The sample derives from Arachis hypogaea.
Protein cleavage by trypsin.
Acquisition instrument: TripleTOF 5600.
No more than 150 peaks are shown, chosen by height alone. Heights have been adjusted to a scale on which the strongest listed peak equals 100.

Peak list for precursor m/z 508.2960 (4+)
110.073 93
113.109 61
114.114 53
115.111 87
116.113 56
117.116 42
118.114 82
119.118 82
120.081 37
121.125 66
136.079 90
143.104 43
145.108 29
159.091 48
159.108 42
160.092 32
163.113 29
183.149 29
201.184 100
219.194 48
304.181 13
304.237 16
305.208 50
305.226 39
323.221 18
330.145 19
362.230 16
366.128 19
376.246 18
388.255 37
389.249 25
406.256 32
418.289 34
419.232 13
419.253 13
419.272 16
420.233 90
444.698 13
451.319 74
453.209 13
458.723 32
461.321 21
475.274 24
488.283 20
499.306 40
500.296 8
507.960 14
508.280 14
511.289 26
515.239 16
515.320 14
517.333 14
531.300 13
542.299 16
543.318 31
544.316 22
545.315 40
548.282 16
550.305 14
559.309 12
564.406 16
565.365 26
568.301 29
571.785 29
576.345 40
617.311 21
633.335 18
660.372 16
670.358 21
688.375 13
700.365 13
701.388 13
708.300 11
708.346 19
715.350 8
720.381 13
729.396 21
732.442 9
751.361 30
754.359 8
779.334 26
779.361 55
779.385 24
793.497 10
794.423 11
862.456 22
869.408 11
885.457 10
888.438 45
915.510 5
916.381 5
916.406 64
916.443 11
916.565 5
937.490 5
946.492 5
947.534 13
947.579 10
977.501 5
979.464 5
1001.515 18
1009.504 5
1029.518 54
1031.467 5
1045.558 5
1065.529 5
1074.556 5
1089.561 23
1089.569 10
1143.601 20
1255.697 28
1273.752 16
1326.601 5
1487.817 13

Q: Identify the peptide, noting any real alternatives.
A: [+304.2054]-DQC[+57.0215]AHLLIPLNK[+304.2054]
P(correct): 0.98
Alternative assignments: -

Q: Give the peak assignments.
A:
451.319	y1
565.365	y2
388.255	y4²⁺
420.233	b1
708.346	b3
779.361	b4
916.443	b5
458.723	b5²⁺
1029.518	b6
1255.697	b8
888.438	a5
1001.515	a6
110.073	imm H
113.109	tag reporter
114.114	tag reporter
115.111	tag reporter
116.113	tag reporter
117.116	tag reporter
118.114	tag reporter
119.118	tag reporter

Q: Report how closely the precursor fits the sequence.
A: The m/z should be 508.2974 in theory, so the error is -2.7 ppm.

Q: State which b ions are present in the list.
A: b1, b3, b4, b5, b6 and b8.